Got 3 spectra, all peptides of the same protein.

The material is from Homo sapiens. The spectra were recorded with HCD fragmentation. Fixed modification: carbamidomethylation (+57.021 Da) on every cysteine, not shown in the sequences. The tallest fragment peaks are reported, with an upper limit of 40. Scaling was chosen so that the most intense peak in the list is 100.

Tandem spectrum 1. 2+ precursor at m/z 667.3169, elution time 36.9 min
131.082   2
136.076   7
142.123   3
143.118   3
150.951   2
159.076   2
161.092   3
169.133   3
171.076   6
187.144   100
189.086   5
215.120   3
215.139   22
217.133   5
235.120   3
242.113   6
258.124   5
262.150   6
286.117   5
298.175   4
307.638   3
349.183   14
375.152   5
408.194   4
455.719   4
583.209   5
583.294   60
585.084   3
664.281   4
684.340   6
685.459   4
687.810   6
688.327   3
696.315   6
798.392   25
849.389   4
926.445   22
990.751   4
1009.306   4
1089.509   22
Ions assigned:
583.294 → y5
798.392 → y7
926.445 → y8
1089.509 → y9
349.183 → y3
136.076 → Imm-Y
684.340 → y6
262.150 → y2
217.133 → a2
408.194 → b3
235.120 → int PH
ID: PFYQNTPHSSR (0.99)

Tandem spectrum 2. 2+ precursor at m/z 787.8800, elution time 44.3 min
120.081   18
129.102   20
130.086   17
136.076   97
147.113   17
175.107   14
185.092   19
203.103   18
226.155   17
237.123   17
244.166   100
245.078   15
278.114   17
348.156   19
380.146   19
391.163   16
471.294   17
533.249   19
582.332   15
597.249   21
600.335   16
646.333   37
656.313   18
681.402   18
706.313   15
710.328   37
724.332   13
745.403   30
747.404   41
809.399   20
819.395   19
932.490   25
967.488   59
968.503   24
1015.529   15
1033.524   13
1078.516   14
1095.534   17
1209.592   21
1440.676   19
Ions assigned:
244.166 → y2
136.076 → Imm-Y
967.488 → y8
747.404 → y6
1209.592 → y10
129.102 → y1-18
185.092 → b2-18
348.156 → b3-18
203.103 → b2
120.081 → Imm-F
147.113 → y1
130.086 → y1-17
226.155 → y2-18
471.294 → y4
278.114 → int YN
391.163 → int FEN
600.335 → y5
1078.516 → y9-17
175.107 → a2
ID: TTYNQGYFENIPK (0.99)

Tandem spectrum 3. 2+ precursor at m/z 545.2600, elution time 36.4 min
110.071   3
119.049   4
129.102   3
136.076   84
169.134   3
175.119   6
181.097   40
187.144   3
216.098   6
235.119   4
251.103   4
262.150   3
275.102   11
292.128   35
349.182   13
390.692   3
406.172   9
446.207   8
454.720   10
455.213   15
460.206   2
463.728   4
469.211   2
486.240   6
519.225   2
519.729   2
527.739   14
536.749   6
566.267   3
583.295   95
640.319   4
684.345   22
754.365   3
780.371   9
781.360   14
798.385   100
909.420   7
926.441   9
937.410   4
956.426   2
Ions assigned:
798.385 → y7
583.295 → y5
136.076 → Imm-Y
292.128 → b2
684.345 → y6
455.213 → y8-17(2+)
781.360 → y7-17
349.182 → y3
275.102 → b2-17
454.720 → y8-18(2+)
926.441 → y8
780.371 → y7-18
406.172 → b3
909.420 → y8-17
536.749 → precursor-17(2+)
486.240 → y4
216.098 → int NT
175.119 → y1
235.119 → int PH
463.728 → y8(2+)
390.692 → y7-18(2+)
110.071 → Imm-H
262.150 → y2
566.267 → y5-17
469.211 → y4-17
ID: YQNTPHSSR (0.99)

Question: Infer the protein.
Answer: Stabilizer of axonemal microtubules 4 (SAXO4, Q7Z5V6).

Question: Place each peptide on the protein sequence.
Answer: TTYNQGYFENIPK (343-355), PFYQNTPHSSR (410-420), YQNTPHSSR (412-420).

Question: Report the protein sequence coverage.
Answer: The covered part amounts to 24 of 425 residues (6%).